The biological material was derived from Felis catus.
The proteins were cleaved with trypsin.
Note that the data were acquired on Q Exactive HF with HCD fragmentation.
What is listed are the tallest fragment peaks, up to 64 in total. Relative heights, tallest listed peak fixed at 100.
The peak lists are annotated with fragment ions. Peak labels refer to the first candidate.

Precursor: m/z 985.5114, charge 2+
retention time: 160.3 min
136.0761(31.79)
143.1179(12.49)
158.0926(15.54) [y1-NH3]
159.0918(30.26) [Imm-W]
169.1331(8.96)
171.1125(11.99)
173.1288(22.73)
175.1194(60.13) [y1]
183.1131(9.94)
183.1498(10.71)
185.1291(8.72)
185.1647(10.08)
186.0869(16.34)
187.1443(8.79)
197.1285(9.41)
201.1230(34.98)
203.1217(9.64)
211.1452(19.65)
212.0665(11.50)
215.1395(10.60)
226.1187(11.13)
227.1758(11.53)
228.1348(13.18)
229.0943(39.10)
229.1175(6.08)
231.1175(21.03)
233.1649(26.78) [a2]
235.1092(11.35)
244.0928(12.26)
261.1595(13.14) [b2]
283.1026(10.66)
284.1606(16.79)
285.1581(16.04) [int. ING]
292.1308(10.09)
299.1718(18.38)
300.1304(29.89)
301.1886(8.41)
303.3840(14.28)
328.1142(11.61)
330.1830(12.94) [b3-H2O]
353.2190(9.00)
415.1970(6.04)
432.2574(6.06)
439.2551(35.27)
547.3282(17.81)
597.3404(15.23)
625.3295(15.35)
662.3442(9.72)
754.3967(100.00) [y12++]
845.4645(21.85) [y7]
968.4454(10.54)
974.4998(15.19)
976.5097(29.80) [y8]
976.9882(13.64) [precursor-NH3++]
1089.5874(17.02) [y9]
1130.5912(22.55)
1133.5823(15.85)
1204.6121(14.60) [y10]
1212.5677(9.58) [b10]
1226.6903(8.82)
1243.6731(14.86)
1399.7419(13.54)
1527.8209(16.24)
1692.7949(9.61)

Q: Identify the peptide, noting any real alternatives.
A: FLSDFRDLMSWINGIR
Posterior probability: 0.99
Could also be: n/a

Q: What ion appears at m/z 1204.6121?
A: Ion y10 is the peak at m/z 1204.6121: the last 10 residues (DLMSWINGIR), charge 1+.

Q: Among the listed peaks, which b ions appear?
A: b2 and b10.

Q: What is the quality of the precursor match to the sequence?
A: A theoretical m/z of 985.5013 puts the error at +10.3 ppm.

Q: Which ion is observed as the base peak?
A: m/z 754.3967 is y12++: the last 12 residues (FRDLMSWINGIR), charge 2+.